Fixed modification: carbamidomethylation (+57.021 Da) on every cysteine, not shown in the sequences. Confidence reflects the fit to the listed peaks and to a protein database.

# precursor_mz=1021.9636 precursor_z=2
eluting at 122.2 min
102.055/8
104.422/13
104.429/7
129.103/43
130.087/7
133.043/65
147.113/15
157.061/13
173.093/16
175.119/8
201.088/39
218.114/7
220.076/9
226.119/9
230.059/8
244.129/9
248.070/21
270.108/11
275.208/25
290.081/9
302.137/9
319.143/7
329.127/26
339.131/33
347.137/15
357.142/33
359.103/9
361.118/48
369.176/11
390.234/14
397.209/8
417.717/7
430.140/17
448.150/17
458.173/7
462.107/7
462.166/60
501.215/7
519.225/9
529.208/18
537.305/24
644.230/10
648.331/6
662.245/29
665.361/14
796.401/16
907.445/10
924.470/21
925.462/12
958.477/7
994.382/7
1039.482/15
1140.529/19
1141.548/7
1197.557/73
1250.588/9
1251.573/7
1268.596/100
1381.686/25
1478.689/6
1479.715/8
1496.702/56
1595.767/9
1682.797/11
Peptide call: AECSVDIAGTDQMQFDKK (0.99)
Mods: only the fixed ones | Calculated monoisotopic mass: 2041.9085 Da | Bond coverage: 16 of 17 | Protein match: Azurin (BB3856, P0A321) | Location: 22-39 | Observed mass: 2041.913 Da | Termini: one end was not made by the enzyme | Order not shown by the fragments: A1-E2
Peak identities:
102.055/8 imm(E)
104.422/13 unassigned
104.429/7 unassigned
129.103/43 y1-H2O
130.087/7 y1-NH3
133.043/65 imm(C(cam))
147.113/15 y1
157.061/13 unassigned
173.093/16 a2
175.119/8 unassigned
201.088/39 b2
218.114/7 unassigned
220.076/9 CS-CO internal
226.119/9 unassigned
230.059/8 CS-H2O internal
244.129/9 DK internal
248.070/21 CS internal
270.108/11 unassigned
275.208/25 y2
290.081/9 EC internal
302.137/9 SVD internal
319.143/7 unassigned
329.127/26 CSV-H2O internal
339.131/33 unassigned
347.137/15 CSV internal
357.142/33 unassigned
359.103/9 unassigned
361.118/48 b3
369.176/11 unassigned
390.234/14 y3
397.209/8 unassigned
417.717/7 unassigned
430.140/17 b4-H2O
448.150/17 b4
458.173/7 unassigned
462.107/7 unassigned
462.166/60 CSVD internal
501.215/7 unassigned
519.225/9 unassigned
529.208/18 b5-H2O
537.305/24 y4
644.230/10 b6-H2O
648.331/6 y5-NH3
662.245/29 b6
665.361/14 y5
796.401/16 y6
907.445/10 y7-NH3
924.470/21 y7
925.462/12 unassigned
958.477/7 unassigned
994.382/7 unassigned
1039.482/15 y8
1140.529/19 y9
1141.548/7 unassigned
1197.557/73 y10
1250.588/9 y11-H2O
1251.573/7 y11-NH3
1268.596/100 y11
1381.686/25 y12
1478.689/6 y13-H2O
1479.715/8 unassigned
1496.702/56 y13
1595.767/9 y14
1682.797/11 y15

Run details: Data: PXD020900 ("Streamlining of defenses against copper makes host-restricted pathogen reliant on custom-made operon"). The sample comes from Bordetella bronchiseptica. French press lysis; ultracentrifugation into soluble and insoluble fractions; short SDS-PAGE stacking, one gel slice per sample, in-gel trypsin digestion; nanoLC C18 500 mm, 170 min gradient; Q Exactive HCD top-15 DDA. Conditions of this sample: material: cells; medium: Stainer-Scholte medium. The protease used was trypsin. The instrument was Q Exactive.